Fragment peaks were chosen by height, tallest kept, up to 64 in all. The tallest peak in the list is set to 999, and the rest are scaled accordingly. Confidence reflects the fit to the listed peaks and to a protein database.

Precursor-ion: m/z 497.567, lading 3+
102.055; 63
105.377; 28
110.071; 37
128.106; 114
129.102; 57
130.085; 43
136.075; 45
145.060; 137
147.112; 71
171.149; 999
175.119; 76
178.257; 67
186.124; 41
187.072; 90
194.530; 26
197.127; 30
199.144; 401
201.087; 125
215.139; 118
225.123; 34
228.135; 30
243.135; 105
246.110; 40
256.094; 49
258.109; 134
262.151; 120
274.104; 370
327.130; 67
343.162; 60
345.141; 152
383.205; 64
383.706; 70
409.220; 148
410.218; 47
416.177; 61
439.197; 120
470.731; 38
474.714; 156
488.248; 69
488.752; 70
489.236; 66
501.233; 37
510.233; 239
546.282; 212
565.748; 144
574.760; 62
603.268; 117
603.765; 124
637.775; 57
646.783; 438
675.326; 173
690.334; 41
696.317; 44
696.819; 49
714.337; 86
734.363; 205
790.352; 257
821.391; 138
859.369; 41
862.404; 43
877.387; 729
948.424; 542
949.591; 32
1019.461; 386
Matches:
- VVSGEAASDEHFSR (prob. 99%)
Theoretical neutral mass: 1489.6797 Da
Share of listed intensity explained: 77%
Neutral mass: 1489.679 Da
Residues the ladder does not order: none
Labelled peaks: 102.06 E immonium | 110.07 H immonium | 145.06 SG internal | 171.15 a2+ | 175.12 y1+ | 187.07 GE internal | 199.14 b2+ | 201.09 EA internal | 256.09 SGE-H2O internal | 258.11 GEA internal | 262.15 y2+ | 274.10 SGE internal | 345.14 SGEA internal | 409.22 y3+ | 439.20 y7++ | 474.71 y8++ | 501.23 y9-H2O++ | 510.23 y9++ | 546.28 y4+ | 565.75 y10-H2O++ | 574.76 y10++ | 603.27 y11++ | 603.77 y11++ isotope | 637.78 y12-H2O++ | 646.78 y12++ | 675.33 y5+ | 696.32 y13++ | 696.82 y13++ isotope | 790.35 y6+ | 859.37 y7-H2O+ | 877.39 y7+ | 948.42 y8+ | 1019.46 y9+

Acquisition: Experimental condition: organism: Saccharomyces cerevisiae. Proteolysis: trypsin. Dissociation method: HCD.